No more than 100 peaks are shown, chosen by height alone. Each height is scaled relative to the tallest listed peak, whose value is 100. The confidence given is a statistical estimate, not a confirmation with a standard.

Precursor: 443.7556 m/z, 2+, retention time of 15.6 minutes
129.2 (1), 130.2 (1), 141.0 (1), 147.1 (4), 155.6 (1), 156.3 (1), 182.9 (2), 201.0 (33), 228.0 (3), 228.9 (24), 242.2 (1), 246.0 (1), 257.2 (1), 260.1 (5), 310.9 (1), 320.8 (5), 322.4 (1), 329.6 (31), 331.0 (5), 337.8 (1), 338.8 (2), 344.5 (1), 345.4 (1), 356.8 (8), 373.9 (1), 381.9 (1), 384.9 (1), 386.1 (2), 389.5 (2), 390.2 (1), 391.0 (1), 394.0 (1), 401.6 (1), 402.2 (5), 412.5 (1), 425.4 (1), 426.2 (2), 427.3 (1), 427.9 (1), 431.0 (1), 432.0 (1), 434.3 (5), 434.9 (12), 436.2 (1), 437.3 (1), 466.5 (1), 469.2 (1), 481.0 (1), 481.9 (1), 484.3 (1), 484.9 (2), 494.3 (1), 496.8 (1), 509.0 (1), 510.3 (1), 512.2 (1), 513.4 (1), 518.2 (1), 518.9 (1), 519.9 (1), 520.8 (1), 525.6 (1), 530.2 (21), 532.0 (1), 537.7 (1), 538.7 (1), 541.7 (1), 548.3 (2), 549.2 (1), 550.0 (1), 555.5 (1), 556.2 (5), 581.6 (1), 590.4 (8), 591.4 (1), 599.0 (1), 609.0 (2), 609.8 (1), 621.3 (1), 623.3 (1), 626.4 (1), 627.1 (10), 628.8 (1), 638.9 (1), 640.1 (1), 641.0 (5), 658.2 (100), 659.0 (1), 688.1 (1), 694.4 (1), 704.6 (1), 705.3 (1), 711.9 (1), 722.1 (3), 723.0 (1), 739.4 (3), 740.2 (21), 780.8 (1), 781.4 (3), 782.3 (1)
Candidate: DIQQAALK (99%)
Molecular formula: C38H67N11O13; Calculated monoisotopic mass: 885.4920 Da; Explained intensity: 76%; Protein's organism: Trichococcus patagoniensis; Precursor neutral mass: 885.497 Da
Identified fragments:
- 658.2: y6
- 201.0: a2
- 329.6: y6^2
- 228.9: b2
- 530.2: y5
- 740.2: b7
- 434.9: precursor-H2O^2
- 627.1: b6
- 260.1: y2
- 331.0: y3
- 402.2: y4
- 556.2: b5
- 147.1: y1
- 722.1: b7-H2O
- 484.9: b4
- 386.1: y7^2
- 723.0: b7-H2O+i

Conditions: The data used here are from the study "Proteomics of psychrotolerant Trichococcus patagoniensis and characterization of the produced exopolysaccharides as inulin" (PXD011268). The sample under study is from Trichococcus patagoniensis. The sample: strain: DSM 18806T; material: cells; treatment: growth at 0 °C; extract: French press lysate, in-gel tryptic digest; fraction: gel slice c. Digestion enzyme: trypsin. Instrument: LTQ Orbitrap (fragmentation by CID). MS2 resolution: low (0.5 m/z tolerance).